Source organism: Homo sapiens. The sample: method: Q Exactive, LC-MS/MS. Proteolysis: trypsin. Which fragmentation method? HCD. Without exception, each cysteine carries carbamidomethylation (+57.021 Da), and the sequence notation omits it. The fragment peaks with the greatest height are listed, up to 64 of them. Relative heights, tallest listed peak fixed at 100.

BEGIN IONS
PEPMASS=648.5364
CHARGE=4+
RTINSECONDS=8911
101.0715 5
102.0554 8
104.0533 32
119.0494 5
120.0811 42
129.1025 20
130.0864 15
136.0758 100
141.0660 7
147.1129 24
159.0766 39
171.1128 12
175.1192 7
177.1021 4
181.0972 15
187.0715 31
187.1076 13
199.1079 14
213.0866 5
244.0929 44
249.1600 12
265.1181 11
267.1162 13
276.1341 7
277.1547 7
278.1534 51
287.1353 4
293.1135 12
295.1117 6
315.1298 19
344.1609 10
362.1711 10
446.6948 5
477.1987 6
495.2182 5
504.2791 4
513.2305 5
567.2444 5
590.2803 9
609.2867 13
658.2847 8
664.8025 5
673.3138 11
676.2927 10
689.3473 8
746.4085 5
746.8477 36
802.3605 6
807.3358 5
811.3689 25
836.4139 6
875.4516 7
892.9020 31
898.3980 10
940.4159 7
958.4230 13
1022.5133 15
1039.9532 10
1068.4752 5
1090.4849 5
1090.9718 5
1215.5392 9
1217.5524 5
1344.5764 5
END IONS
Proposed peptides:
1. DAGAPTYMYEFQYRPSFSSDMK [secure, 99%]
Modified residues: none; Molecular formula: C116H163N27O37S2; Monoisotopic mass: 2590.1145 Da; Share of listed intensity explained: 83%; Protein: Liver carboxylesterase 1 (CES1, P23141); Position in protein: 439-460; Residues the ladder does not order: D1-A2, Y13-R14, P15-F17, S18-D20
Fragment annotation: 147.1129: y1, 278.1534: y2, 567.2444: y5, 898.3980: y8, 1217.5524: y10, 609.2867: y10++, 673.3138: y11++, 746.8477: y12++, 811.3689: y13++, 892.9020: y14++, 958.4230: y15++, 1039.9532: y16++, 1090.4849: y17++, 802.3605: y20+++, 187.0715: b2, 244.0929: b3, 315.1298: b4, 513.2305: b6, 676.2927: b7, 807.3358: b8, 129.1025: y1-H2O, 130.0864: y1-NH3, 664.8025: y11-NH3++, 495.2182: b6-H2O, 658.2847: b7-H2O, 1090.9718: b19-H2O++, 159.0766: a2, 287.1353: a4, 171.1128: internal-PT-CO, 181.0972: internal-PT-H2O, 199.1079: internal-PT, 265.1181: internal-TY, 267.1162: internal-YM-CO, 276.1341: internal-FQ, 293.1135: internal-YE, 295.1117: internal-YM, 344.1609: internal-PTY-H2O, 362.1711: internal-PTY, 101.0715: Q immonium, 102.0554: E immonium, 104.0533: M immonium, 120.0811: F immonium, 136.0758: Y immonium